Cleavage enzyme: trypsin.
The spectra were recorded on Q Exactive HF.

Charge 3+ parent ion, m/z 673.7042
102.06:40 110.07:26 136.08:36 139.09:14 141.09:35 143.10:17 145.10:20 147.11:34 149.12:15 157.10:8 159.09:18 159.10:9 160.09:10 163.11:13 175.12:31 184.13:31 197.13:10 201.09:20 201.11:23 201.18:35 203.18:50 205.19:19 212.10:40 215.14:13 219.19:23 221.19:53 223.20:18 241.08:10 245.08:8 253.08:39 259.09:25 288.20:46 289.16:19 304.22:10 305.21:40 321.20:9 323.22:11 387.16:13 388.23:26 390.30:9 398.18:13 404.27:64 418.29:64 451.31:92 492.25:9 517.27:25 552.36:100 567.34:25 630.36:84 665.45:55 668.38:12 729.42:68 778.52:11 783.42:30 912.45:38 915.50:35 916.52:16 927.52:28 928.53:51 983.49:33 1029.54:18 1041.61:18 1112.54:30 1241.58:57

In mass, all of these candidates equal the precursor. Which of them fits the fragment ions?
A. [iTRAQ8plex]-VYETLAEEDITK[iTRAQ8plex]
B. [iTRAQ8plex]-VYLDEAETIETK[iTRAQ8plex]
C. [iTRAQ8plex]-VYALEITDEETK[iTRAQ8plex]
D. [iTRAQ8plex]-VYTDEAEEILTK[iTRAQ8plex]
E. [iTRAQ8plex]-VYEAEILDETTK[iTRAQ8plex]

D; [iTRAQ8plex]-VYTDEAEEILTK[iTRAQ8plex].

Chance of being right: 99%
Fragment matches:
552.36,y2
451.31,y1
404.27,b1
1241.58,b8
665.45,y3
305.21,tag ion
102.06,Imm-E
912.45,b5
136.08,Imm-Y
983.49,b6
783.42,b4
1112.54,b7
567.34,b2
668.38,b3
778.52,y4